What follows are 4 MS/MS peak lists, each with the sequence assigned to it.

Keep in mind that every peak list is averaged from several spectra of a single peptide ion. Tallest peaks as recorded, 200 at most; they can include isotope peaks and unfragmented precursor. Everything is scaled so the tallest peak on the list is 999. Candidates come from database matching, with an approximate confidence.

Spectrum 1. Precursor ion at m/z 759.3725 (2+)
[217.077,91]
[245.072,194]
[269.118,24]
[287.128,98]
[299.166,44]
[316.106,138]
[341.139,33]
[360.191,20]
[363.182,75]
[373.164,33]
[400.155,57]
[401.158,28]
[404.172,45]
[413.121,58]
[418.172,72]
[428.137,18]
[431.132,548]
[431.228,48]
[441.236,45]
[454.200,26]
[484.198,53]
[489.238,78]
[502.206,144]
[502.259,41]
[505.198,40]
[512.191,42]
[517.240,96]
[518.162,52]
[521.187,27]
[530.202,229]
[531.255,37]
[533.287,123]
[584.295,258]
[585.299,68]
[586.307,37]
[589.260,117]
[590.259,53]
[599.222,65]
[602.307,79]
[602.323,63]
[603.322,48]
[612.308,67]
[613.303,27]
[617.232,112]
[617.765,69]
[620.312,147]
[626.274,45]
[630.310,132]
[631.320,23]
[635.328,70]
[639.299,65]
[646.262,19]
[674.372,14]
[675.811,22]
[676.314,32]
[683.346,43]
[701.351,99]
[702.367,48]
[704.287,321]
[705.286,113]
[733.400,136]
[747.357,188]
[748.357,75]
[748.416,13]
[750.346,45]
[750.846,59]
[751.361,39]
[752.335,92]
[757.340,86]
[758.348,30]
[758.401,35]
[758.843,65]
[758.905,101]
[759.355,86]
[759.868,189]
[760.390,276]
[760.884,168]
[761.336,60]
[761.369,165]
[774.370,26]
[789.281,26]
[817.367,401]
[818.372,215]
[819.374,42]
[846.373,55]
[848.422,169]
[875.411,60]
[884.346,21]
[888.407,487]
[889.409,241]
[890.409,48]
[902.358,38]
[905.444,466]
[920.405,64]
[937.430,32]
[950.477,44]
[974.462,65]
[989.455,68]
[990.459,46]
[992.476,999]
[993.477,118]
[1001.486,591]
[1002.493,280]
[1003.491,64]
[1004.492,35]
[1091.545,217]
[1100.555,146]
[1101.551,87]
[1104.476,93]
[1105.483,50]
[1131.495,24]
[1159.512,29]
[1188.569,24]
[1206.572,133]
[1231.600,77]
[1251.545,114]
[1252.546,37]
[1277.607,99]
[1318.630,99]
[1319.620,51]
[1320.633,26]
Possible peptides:
* AQSMVLALDNDNAR	99%
Peak annotations:
1001.486  y9
888.407  y8
817.367  y7
704.287  y6
1002.493  y9 isotope
889.409  y8 isotope
818.372  y7 isotope
1100.555  y10
630.310  b6
589.260  y5
705.286  y6 isotope
701.351  b7
1318.630  y12
287.128  b3
517.240  b5
1101.551  y10 isotope
759.355  p^2
489.238  a5
1231.600  y11
418.172  b4
612.308  b6-18
1003.491  y9 2nd isotope
602.323  a6
750.846  p-17^2
400.155  b4-18
590.259  y5 isotope
1319.620  y12 isotope
431.228  int(SMVL)
702.367  b7 isotope
603.322  a6 isotope
890.409  y8 2nd isotope
750.346  p-18^2
683.346  b7-18
819.374  y7 2nd isotope
1004.492  y9 3rd isotope
401.158  b4-18 isotope
613.303  b6-17
1320.633  y12 2nd isotope
269.118  b3-18
631.320  b6 isotope
360.191  y3

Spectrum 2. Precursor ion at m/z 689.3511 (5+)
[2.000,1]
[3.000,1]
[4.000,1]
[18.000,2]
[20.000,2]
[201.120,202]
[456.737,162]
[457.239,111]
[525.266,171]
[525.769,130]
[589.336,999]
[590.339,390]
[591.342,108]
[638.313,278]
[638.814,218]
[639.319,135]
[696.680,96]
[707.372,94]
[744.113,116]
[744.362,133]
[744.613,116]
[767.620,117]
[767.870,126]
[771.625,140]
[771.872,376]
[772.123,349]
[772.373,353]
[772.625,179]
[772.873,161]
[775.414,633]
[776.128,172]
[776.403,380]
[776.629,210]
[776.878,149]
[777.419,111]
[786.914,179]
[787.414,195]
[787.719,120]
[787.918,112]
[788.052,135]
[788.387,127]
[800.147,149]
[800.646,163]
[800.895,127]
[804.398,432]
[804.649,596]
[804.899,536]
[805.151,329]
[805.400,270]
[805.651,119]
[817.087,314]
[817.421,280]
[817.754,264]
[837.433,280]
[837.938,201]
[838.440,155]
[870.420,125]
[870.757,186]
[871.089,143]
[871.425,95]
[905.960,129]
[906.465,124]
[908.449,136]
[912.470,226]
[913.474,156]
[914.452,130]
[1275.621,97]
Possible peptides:
* DLIQNHLTFC[Carbamidomethyl]IYNHTALLPEHHWPIGFR	90%
Peak annotations:
589.336  y5
775.414  y6
590.339  y5 isotope
837.433  y14^2
638.313  y10^2
912.470  y7
638.814  y10^2 isotope
201.120  a2
837.938  y14^2 isotope
787.414  y13^2 isotope
870.757  y21^3 isotope
786.914  y13^2
525.266  y8^2
456.737  y7^2
913.474  y7 isotope
838.440  y14^2 2nd isotope
871.089  y21^3 2nd isotope
639.319  y10^2 2nd isotope
788.052  y19^3 isotope
525.769  y8^2 isotope
905.960  y15^2
788.387  y19^3 2nd isotope
870.420  y21^3
906.465  y15^2 isotope
787.719  y19^3
787.918  y13^2 2nd isotope
457.239  y7^2 isotope
591.342  y5 2nd isotope
1275.621  y10
696.680  y17^3
871.425  y21^3 3rd isotope

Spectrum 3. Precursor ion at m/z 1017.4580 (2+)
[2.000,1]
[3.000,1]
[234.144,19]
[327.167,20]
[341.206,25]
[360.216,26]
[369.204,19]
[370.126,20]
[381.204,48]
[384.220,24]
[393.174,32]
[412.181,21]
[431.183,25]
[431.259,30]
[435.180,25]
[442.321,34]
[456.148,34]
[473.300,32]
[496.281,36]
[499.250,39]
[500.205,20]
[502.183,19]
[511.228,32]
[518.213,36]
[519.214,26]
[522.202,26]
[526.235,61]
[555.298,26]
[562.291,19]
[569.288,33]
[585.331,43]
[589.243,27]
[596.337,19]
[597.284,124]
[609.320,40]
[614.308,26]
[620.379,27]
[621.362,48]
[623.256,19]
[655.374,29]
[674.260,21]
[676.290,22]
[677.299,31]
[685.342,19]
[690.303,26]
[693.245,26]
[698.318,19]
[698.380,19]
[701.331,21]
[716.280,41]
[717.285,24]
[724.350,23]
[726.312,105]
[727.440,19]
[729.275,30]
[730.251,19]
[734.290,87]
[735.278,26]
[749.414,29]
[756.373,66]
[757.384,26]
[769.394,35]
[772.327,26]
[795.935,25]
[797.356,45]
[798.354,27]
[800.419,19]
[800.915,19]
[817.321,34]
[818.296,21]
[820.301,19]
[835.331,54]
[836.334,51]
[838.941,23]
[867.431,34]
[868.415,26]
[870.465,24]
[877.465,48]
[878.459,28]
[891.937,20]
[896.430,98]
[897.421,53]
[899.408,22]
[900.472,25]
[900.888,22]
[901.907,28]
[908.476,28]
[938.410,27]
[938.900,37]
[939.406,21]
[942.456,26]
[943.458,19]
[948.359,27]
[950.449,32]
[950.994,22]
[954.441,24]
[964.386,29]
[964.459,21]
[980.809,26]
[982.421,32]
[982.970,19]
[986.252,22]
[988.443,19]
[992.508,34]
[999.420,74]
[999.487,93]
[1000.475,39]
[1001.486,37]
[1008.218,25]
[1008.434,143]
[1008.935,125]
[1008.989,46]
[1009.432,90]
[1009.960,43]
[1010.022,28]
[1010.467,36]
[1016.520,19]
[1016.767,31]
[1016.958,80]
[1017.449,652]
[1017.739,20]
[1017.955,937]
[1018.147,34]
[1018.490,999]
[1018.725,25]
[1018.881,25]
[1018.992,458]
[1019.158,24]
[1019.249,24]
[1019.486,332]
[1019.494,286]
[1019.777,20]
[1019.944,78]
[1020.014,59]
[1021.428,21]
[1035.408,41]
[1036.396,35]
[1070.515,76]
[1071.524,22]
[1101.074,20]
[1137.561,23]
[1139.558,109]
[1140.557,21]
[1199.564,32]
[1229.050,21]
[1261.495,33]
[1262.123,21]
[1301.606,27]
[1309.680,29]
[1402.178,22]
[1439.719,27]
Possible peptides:
* ASGQSSSETEAGWFDLFSK	99%
Peak annotations:
1017.955  p^2 isotope
1017.449  p^2
1008.434  p-18^2
1008.935  p-18^2 isotope
999.487  y8
1009.432  p-18^2 2nd isotope
734.290  b8
1070.515  y9
756.373  y6
835.331  b9
836.334  b9 isotope
381.204  y3
1035.408  b11
716.280  b8-18
609.320  y5
1000.475  y8 isotope
938.900  y17^2 isotope
1001.486  y8 2nd isotope
518.213  b6
1036.396  b11 isotope
817.321  b9-18
1261.495  b13-17
1199.564  y10
964.386  b10
938.410  y17^2
757.384  y6 isotope
942.456  y7
431.183  b5
717.285  b8-18 isotope
1071.524  y9 isotope
900.888  y16-18^2
818.296  b9-17
939.406  y17^2 2nd isotope
500.205  b6-18
943.458  y7 isotope
234.144  y2

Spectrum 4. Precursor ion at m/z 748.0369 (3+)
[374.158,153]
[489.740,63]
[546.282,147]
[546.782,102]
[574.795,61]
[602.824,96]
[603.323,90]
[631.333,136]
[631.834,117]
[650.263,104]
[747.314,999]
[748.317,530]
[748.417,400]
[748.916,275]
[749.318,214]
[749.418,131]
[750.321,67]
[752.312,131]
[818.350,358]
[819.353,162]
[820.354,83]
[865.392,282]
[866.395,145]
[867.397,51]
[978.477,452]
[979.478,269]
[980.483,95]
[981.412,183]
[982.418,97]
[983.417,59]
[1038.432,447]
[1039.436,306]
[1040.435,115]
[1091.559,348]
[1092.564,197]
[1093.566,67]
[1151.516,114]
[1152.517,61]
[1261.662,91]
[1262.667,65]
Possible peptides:
* AVEDHAELLLLGYAPWC[Carbamidomethyl]ER	99%
Peak annotations:
978.477  b9
1038.432  y8
818.350  y6
1091.559  b10
1039.436  y8 isotope
865.392  b8
979.478  b9 isotope
1092.564  b10 isotope
981.412  y7
819.353  y6 isotope
374.158  y5^2
546.282  b10^2
866.395  b8 isotope
631.333  b12^2
752.312  b7
631.834  b12^2 isotope
1040.435  y8 2nd isotope
1151.516  y9
650.263  y4
546.782  b10^2 isotope
982.418  y7 isotope
602.824  b11^2
980.483  b9 2nd isotope
1261.662  b12
603.323  b11^2 isotope
820.354  y6 2nd isotope
1093.566  b10 2nd isotope
1262.667  b12 isotope
489.740  b9^2
1152.517  y9 isotope
983.417  y7 2nd isotope
867.397  b8 2nd isotope

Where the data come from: The sample was taken from Zea mays. Fragmentation: CID.